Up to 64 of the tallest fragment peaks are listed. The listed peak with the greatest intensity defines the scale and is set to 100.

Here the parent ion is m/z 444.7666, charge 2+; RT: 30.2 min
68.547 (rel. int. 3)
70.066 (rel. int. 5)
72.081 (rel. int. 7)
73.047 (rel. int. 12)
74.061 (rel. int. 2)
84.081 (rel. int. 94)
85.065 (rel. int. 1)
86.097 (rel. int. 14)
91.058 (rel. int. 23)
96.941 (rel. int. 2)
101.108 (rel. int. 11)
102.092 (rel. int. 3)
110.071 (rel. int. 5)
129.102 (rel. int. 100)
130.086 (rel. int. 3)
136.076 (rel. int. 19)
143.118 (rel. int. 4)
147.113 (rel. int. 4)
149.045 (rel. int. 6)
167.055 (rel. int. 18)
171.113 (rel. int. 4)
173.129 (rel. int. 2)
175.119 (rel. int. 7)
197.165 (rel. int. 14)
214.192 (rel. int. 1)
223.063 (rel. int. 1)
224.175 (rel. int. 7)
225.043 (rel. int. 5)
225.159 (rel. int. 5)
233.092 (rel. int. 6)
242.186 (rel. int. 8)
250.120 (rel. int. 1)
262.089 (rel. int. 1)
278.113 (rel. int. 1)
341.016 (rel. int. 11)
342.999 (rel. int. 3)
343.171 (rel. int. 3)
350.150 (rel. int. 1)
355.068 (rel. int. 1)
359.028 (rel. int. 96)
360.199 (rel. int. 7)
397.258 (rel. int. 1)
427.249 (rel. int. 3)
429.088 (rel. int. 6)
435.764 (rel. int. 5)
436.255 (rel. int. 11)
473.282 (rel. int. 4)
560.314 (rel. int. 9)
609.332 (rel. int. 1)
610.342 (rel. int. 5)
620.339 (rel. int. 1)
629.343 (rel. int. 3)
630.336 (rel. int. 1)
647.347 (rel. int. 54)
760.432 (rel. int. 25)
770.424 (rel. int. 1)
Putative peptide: KLSSIGQR, 99%
Modified residues: none
Elemental formula: C37H69N13O12
Monoisotopic mass: 887.5189 Da
Mass error: -0.2 ppm
Matched intensity: 41%
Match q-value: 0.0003
Species: Drosophila melanogaster
Order not shown by the fragments: G6-Q7
Peaks accounted for: imm. K-NH3 84.081, y(6) 647.347, y(7) 760.432, imm. L/I 86.097, a(1) 101.108, precursor-NH3 2+ 436.255, y(5) 560.314, b(2) 242.186, y(1) 175.119, y(3) 360.199, b(2)-H2O 224.175, precursor-H2O 2+ 435.764, b(2)-NH3 225.159, y(4) 473.282, y(3)-NH3 343.171, a(2) 214.192

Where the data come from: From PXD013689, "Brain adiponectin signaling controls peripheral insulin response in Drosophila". Organism of origin: Drosophila melanogaster. The sample: material: whole larvae lysate; extract: anti-Myc immunoprecipitation. Digest: trypsin. The experiment used Q Exactive as its mass spectrometer.